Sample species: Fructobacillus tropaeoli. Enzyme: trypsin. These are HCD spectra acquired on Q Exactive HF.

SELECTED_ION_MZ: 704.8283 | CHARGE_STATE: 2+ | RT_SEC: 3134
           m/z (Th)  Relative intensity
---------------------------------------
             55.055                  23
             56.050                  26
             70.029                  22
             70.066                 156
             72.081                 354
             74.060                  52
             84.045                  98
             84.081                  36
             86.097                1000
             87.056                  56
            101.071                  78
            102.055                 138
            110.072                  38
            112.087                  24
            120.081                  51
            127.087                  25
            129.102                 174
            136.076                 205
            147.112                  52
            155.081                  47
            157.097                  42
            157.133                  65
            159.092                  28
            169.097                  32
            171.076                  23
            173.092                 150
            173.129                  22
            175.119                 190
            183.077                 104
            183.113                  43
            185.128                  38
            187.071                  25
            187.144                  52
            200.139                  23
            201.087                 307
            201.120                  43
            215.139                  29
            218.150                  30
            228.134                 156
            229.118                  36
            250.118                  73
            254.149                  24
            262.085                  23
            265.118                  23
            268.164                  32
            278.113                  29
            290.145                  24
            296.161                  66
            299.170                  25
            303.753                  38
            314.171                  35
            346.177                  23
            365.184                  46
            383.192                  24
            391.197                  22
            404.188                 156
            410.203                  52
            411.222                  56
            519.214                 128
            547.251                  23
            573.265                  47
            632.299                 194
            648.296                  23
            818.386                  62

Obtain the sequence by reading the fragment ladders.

Precursor: m/z 704.8283; charge: 2+; neutral mass: 1407.642 Da.

From a start of water plus a proton (19.018), the y ions read from the C-terminal end:
y1 175.119: +156.101 = R
y2 290.145: +115.026 = D
y3 404.188: +114.043 = N
y4 519.214: +115.026 = D
y5 632.299: +113.085 = L/I
y6 818.386: +186.087 = W
From the end of the y ladder to the whole peptide (MH+): 590.26 = a gap (residues unknown)

Beginning at a proton (1.007), read the b ions from the N-terminus:
b2 201.087: +200.080 = possibly A + E, or C + P
b3 314.171: +113.084 = L/I

Joining the ladders at b 314.171 and y 818.386: 277.10 = possibly N + Y

Partial sequence: [gap 200.080]L[gap 277.10]WLDNDR. L stands for leucine or isoleucine, which have the same mass.

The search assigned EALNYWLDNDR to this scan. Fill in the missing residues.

EA weighs 200.080, for the gap of 200.080.
NY weighs 277.106, for the gap of 277.10.
Whole peptide: calculated 1407.642 Da, measured 1407.642.

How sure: 0.99
Marked peaks: [(84.045, "imm. E-H2O"), (86.097, "imm. L/I"), (87.056, "imm. N"), (102.055, "a1"), (112.087, "imm. R-NH3"), (136.076, "imm. Y"), (157.133, "int. AL-CO"), (159.092, "imm. W"), (173.092, "a2"), (175.119, "y1"), (183.077, "b2-H2O"), (185.128, "int. AL"), (200.139, "int. LN-CO"), (201.087, "b2"), (228.134, "int. LN"), (229.118, "int. LD"), (250.118, "int. NY-CO"), (278.113, "int. NY"), (290.145, "y2"), (296.161, "b3-H2O"), (299.170, "int. ALN"), (314.171, "b3"), (391.197, "int. LNY"), (404.188, "y3"), (410.203, "b4-H2O"), (519.214, "y4"), (573.265, "b5-H2O"), (632.299, "y5"), (818.386, "y6")]